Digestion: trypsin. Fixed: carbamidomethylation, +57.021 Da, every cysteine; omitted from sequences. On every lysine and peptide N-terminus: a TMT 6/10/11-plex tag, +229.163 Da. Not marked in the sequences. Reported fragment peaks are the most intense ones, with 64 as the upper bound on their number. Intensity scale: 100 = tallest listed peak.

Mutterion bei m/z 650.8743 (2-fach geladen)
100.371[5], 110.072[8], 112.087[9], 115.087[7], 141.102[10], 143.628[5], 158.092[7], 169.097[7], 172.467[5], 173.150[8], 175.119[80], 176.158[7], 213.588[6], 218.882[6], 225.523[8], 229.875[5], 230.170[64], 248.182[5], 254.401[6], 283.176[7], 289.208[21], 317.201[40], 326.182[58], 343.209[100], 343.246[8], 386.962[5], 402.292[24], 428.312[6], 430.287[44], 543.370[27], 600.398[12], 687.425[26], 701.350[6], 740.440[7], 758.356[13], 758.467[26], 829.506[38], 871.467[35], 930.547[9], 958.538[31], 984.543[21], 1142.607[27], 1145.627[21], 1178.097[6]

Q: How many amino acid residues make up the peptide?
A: The peptide has 11 residues.

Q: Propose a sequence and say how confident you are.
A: {"SLLGSAAEPAR": 0.99}

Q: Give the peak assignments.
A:
mz,ion
343.21,y3
175.12,y1
230.17,cleaved tag
326.18,y3-NH3
430.29,b2
317.20,b1
829.51,b7
871.47,y9
958.54,b8
543.37,b3
758.47,b6
687.43,b5
402.29,a2
289.21,a1
984.54,y10
600.40,b4
141.10,PA-CO internal
930.55,a8
112.09,immonium R-NH3
740.44,b6-H2O
169.10,PA internal
158.09,y1-NH3
701.35,y7

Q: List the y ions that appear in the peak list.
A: y1, y3, y7, y9 and y10.

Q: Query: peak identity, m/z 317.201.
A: m/z 317.201 is b1: the first residue (S), charge 1+.

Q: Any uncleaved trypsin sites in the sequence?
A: It has none.

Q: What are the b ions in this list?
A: b1, b2, b3, b4, b5, b6, b7 and b8.